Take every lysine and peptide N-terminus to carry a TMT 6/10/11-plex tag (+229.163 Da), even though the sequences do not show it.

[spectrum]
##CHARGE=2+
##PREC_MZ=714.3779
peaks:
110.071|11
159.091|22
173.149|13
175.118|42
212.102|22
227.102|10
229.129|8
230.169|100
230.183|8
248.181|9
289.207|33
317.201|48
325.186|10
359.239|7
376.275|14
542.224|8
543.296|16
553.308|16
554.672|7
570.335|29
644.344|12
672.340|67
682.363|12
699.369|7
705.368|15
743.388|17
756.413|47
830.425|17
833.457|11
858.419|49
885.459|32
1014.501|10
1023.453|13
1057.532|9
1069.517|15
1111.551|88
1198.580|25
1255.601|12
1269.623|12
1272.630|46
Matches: {"SPEEWPNLAR": "confident"}
PTMs: only the fixed ones
Elemental formula: C61[13C]4H99N16[15N]O19
Precursor mass error: +0.3 ppm
Explained intensity: 76%
Protein match: AMP deaminase (AMPD3, A0A8C0M8I7)
Residues: 460-469
Species: Canis lupus
Residues whose order the peaks leave open: P6-N7, L8-A9
What each peak is: 159.091 immonium W, 175.118 y1, 212.102 int. PN, 227.102 int. PE, 229.129 y2-NH3, 230.169 tag ion, 289.207 a1, 317.201 b1, 325.186 int. PNL, 359.239 y3, 542.224 int. PEEW, 543.296 b3, 553.308 y5-NH3, 570.335 y5, 644.344 a4, 672.340 b4, 705.368 parent-H2O^2, 756.413 y6, 830.425 a5, 858.419 b5, 885.459 y7, 1014.501 y8, 1069.517 b7, 1111.551 y9

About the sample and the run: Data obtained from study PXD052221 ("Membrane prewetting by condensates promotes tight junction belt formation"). Species: Canis lupus familiaris. Sample details: strain: MDCK-II. Protein digestion was performed with trypsin. Data were collected on Orbitrap Fusion Lumos.